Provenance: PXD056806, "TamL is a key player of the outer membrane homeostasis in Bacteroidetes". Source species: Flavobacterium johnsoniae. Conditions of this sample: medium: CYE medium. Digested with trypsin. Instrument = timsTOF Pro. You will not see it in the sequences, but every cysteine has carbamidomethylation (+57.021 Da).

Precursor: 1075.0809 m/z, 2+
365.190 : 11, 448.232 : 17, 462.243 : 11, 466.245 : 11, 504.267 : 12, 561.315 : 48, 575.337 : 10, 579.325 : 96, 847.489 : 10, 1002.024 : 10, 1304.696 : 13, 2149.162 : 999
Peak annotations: 365.190 b4, 448.232 b5-H2O, 466.245 b5, 561.315 b6-H2O, 579.325 b6, 1002.024 b21²⁺, 2149.162 parent
Top hit: GAHVTLPGIDATQLTGLAGQTK, probability 60%
Measured neutral mass: 2148.147 Da